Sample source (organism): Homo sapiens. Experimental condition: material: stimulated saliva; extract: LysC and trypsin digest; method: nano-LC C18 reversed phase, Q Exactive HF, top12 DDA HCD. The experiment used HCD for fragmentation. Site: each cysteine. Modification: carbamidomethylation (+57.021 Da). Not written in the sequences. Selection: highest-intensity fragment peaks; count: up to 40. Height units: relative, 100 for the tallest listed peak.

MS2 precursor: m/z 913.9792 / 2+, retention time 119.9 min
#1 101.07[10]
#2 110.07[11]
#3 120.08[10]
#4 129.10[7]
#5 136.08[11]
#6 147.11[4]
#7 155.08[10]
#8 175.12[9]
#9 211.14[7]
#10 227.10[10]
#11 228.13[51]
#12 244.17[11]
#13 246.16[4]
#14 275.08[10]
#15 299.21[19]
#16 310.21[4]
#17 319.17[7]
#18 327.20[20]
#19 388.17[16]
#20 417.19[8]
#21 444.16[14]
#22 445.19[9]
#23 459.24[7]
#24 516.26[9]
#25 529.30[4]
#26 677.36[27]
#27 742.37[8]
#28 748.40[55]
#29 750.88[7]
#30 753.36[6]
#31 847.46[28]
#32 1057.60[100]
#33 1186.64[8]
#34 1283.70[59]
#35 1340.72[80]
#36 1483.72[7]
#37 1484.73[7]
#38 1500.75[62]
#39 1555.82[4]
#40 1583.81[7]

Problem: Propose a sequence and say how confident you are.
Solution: GGLVCGPEPLVAGSTLSRG
Assignment confidence: very high

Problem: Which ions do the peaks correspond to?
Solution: int(GP) = 155.08, int(PL) = 211.14, int(PE) = 227.10, b(3) = 228.13, a(4) = 299.21, int(PLV) = 310.21, y(3) = 319.17, b(4) = 327.20, int(CGPE) = 444.16, y(11)^2 = 529.30, y(7) = 677.36, y(15)-17^2 = 742.37, y(8) = 748.40, y(15)^2 = 750.88, y(9) = 847.46, y(11) = 1057.60, y(12) = 1186.64, y(13) = 1283.70, y(14) = 1340.72, y(15)-17 = 1483.72, y(15)-17 isotope = 1484.73, y(15) = 1500.75

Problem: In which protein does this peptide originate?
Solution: Keratin, type II cuticular Hb4 (KRT84, Q9NSB2), residues 492 to 510.

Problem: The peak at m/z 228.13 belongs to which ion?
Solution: The identity of the m/z 228.13 peak is b(3): the first 3 residues (GGL), charge 1+.

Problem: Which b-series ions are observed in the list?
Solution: b3 and b4.

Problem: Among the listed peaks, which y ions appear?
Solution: y3, y7, y8, y9, y11, y12, y13, y14 and y15.